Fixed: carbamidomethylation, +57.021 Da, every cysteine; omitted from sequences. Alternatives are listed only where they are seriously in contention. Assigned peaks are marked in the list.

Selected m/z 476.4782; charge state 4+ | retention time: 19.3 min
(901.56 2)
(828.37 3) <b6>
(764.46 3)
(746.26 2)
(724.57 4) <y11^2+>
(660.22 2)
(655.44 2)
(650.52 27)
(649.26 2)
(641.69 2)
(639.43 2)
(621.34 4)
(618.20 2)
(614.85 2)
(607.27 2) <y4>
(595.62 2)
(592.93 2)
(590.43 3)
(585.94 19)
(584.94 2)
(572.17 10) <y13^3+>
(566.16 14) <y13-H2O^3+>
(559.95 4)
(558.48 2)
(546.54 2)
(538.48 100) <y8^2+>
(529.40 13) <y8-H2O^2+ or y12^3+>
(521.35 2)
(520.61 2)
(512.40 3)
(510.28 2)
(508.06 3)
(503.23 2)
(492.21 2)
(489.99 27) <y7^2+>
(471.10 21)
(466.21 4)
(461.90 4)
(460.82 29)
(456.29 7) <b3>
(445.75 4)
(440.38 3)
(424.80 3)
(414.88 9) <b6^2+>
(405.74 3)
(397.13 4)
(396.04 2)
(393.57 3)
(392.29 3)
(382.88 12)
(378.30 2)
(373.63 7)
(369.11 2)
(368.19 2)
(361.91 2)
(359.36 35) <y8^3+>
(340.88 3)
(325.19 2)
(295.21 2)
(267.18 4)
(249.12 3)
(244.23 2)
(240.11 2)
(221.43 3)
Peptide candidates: {"[Acetyl]-M[Oxidation]EHEKDPGWQYLRR": "98%"}
Modified residues: acetylation on the N-terminus and oxidation on M1; Precursor error: -0.3 ppm; Cleavages seen: 5 of 13; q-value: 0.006; Organism: Caenorhabditis elegans; Order not fixed by the main ion series: E2-H3, E4-D6, G8-Q10, Y11-R14

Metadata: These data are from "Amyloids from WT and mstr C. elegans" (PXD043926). In terms of species, the sample is from Caenorhabditis elegans. The sample: strain: N2; genotype: wild type; material: whole worms; time: young adult; extract: amyloid enrichment (water-recovered, NaCl-precipitated insoluble fraction). The proteins were cleaved with trypsin. Instrument: Orbitrap Fusion Lumos (fragmentation by HCD). Low-resolution MS/MS; allow 0.5 m/z on fragment masses.